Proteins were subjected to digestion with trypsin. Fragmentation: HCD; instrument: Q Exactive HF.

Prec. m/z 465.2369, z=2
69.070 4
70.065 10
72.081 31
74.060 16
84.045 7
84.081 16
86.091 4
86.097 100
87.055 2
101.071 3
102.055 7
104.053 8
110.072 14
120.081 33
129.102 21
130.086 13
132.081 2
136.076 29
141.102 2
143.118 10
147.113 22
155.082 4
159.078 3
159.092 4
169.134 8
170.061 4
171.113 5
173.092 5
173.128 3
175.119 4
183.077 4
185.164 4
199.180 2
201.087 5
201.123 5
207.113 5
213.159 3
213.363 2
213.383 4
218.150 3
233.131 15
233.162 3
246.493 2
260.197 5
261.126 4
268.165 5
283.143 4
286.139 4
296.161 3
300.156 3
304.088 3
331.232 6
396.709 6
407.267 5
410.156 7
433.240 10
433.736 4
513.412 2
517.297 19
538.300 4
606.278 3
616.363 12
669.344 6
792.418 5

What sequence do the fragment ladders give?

Precursor neutral mass is 928.459 Da (m/z 465.2369, charge state 2+).

The y series goes from the C-terminus, and its starting value is water plus a proton (19.018):
y1 147.113: +128.095 = K
y2 260.197: +113.084 = L/I
y3 407.267: +147.070 = F
y4 538.300: +131.033 = M
y5 669.344: +131.044 = M
The whole peptide (MH+) lies 260.12 above the last y ion, matching possibly L/I + M(+15.99), or P + Y

Together the steps give <260.12>MMFLK, with each open stretch written as its mass. Each L may be isoleucine.

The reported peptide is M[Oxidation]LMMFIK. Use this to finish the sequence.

The gap of 260.12 is M[Oxidation]L, calculated 260.119.
The whole peptide comes to 928.458 Da, against 928.459 measured.

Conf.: 0.99
Peaks accounted for: 84.081 -> Imm-K-17 | 86.097 -> Imm-L/I | 104.053 -> Imm-M | 120.081 -> Imm-F | 129.102 -> y1-18 | 130.086 -> y1-17 | 147.113 -> y1 | 233.131 -> a2 | 260.197 -> y2 | 261.126 -> b2 | 407.267 -> y3 | 410.156 -> internal MMF | 433.240 -> parent-64^2 | 538.300 -> y4 | 606.278 -> b5-64 | 669.344 -> y5